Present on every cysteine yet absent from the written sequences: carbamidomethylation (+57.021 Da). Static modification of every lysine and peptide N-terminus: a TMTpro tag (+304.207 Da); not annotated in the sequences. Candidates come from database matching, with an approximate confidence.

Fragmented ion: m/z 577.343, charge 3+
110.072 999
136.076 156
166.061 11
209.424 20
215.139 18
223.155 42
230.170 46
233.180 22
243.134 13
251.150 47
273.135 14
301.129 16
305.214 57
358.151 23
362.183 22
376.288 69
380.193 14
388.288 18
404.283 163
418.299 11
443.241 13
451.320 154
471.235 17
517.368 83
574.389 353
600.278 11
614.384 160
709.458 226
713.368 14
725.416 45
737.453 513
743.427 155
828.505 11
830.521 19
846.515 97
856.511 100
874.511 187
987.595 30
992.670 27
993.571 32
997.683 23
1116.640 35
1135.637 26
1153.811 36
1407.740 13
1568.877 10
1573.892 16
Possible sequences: {"VIGYHLEYK": "secure, 99%"}
Modified residues: only the fixed ones; Elemental formula: C70[13C]14H130N14[15N]4O20; Theoretical neutral mass: 1729.0060 Da; Cleavages seen: 8 of 8; Protein: Titin (TTN, Q8WZ42); Taxon: Homo sapiens; Neutral mass: 1729.007 Da; Stretches of unproven order: none
Fragment assignments:
mz,ion
110.072,immonium H
737.453,b4
574.389,b3
709.458,a4
874.511,b5
404.283,b1
614.384,y2
136.076,immonium Y
743.427,y3
451.320,y1
856.511,y4
846.515,a5
517.368,b2
376.288,a1
305.214,whole tag
251.150,internal HL
725.416,y3-H2O
223.155,internal HL-CO
1116.640,b7
993.571,y5
987.595,b6
358.151,internal GYH
362.183,internal HLE-H2O
215.139,internal LE-CO
471.235,internal IGYH
301.129,internal YH
273.135,internal YH-CO
380.193,internal HLE
243.134,internal LE

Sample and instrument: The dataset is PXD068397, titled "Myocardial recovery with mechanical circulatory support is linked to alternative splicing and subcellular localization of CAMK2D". Organism(s): Homo sapiens. The study seeks molecular signatures of myocardial recovery (reverse remodeling) after left ventricular assist device support in heart failure. Paired pre- and post-LVAD myocardial samples from responders and non-responders, plus non-failing control hearts, were profiled by RNA-seq and TMT proteomics and phosphoproteomics, with follow-up in rodent cardiomyocytes and engineered heart tissues. Protein cleavage by trypsin. The instrument used was Q Exactive HF-X. Fragment m/z values are singly charged equivalents where a charge could be assigned, and as recorded otherwise.